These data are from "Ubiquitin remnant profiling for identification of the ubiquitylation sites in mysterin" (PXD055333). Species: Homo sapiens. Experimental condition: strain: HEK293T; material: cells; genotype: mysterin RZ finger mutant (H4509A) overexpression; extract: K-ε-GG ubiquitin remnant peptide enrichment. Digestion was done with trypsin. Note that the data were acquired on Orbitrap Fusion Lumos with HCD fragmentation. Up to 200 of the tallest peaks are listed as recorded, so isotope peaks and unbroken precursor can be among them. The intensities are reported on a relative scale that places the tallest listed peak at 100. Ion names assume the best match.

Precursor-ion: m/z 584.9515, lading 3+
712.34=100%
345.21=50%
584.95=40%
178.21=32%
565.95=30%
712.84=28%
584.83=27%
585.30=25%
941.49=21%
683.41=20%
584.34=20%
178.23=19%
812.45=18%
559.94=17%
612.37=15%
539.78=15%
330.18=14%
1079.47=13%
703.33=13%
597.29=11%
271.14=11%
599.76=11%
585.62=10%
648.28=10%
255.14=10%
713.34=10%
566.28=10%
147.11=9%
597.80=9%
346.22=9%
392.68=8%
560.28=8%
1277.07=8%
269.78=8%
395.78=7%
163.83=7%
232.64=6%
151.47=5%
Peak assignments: 147.11 y1 +K, 345.21 y3 +PT, 612.37 y6 +GPL, 683.41 y7 +A, 812.45 y8 +E, 941.49 y9 +E, 539.78 y10 2+ +H, 597.29 y11 2+ +D, 712.34 y13 2+ +TE, 330.18 b2 +SK[+114.0429], 599.76 b10 2+, 648.28 b11 2+ +P, 703.33 y13-H2O 2+, 584.95 precursor 3+, 346.22 y3 13C, 597.80 y11 2+ 13C, 712.84 y13 2+ 13C, 713.34 y13 2+ 13C2
Best candidate: SK[+114.0429]TEDHEEAGPLPTK
Estimated probability: 0.99
Modifications: a diglycine remnant of ubiquitin on K2
Formula: C73H117N21O29
Backbone bonds with an ion: 11 of 14
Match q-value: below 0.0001
Measured neutral mass: 1751.833 Da
Order not fixed by the main ion series: S1-K2, T3-E4, P13-T14